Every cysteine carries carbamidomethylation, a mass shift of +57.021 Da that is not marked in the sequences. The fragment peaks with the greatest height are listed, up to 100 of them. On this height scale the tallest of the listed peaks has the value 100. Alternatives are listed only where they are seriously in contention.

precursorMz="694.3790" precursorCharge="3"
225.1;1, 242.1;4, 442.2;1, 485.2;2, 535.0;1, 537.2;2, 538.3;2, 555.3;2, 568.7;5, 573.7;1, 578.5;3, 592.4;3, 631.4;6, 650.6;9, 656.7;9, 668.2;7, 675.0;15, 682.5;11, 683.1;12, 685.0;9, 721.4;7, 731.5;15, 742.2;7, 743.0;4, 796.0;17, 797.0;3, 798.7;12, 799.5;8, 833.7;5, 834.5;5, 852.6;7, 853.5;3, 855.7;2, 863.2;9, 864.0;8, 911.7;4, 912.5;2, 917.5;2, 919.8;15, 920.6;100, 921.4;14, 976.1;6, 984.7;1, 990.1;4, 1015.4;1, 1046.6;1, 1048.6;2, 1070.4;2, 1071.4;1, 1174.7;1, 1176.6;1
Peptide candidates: {"LQNELDNVSTLLEEAEK[+4.0251]K[+4.0251]": 0.90}
Modifications: a SILAC label on K17 and a SILAC label on K18 | Monoisotopic mass: 2080.1139 Da | Mass error: +0.6 ppm | Cleavages seen: 6 of 17 | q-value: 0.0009 | Protein match: Myosin-10 (MYH10, P35580) | Protein's organism: Homo sapiens | Observed mass: 2080.115 Da | Order taken from the database: L5-D6, N7-V8, S9-K18
Fragment matches: 920.6 [y16^2], 798.7 [y14^2], 863.2 [y15^2], 685.0 [y12^2], 656.7 [y17^3], 242.1 [b2], 578.5 [y10^2], 485.2 [b4]

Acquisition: The material is from Homo sapiens. SILAC-labelled 293T cells transfected with tagged constructs; streptavidin affinity purification; pooled samples on SDS-PAGE, in-gel trypsin digestion; nanoLC C18 reversed phase, Orbitrap Velos Pro, data-dependent Top20 CID. The sample: strain: 293T; material: cell lysate; extract: streptavidin affinity purification. Protein cleavage by trypsin. The data come from LTQ Orbitrap Velos. Fragments were measured at unit resolution, so match them within 0.5 m/z.